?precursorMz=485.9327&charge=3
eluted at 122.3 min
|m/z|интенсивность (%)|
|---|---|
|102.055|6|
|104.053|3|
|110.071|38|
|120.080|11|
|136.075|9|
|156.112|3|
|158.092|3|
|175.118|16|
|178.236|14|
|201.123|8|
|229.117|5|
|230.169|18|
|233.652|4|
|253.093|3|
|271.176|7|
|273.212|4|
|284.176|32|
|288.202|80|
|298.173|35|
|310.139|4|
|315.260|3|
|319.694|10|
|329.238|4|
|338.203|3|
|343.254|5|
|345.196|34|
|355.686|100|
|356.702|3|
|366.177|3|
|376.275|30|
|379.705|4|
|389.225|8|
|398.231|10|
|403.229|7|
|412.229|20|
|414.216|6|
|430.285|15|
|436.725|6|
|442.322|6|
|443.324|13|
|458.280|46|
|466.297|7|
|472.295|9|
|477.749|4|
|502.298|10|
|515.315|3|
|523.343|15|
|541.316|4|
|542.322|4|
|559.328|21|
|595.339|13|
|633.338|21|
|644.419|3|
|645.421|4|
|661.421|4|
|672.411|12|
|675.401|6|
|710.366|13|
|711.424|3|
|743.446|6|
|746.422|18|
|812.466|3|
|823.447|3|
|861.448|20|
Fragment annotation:
* 175.118 = y1 +R
* 288.202 = y2 +L
* 403.229 = y3 +D
* 502.298 = y4 +V
* 633.338 = y5 +M
* 746.422 = y6 +L
* 861.448 = y7 +D
* 345.196 = b1 +[+229.1629]-D
* 458.280 = b2 +L
* 595.339 = b3 +H
* 298.173 = b3++
* 710.366 = b4 +D
* 355.686 = b4++
* 823.447 = b5 +L
* 412.229 = b5++
* 477.749 = b6++ +M
* 158.092 = y1-NH3
* 271.176 = y2-NH3
* 430.285 = a2
* 201.123 = int. DL-CO
* 229.117 = int. DL
* 253.093 = int. HD
* 366.177 = int. LHD
* 104.053 = Imm-M
* 110.071 = Imm-H
* 230.169 = tag ion
Likeliest peptide: [+229.1629]-DLHDLMVDLR
Confidence: near certain
Calculated monoisotopic mass: 1454.7754 Da
Precursor error: +0.6 ppm
Share of listed intensity explained: 65%
Bonds covered: 9 of 9

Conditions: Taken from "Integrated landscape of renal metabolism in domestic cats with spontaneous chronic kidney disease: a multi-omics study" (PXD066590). Sample source (organism): Felis catus. The sample: material: kidney cortex. The peptides come from proteins digested with trypsin. Tandem mass spectra were obtained on Orbitrap Fusion Lumos.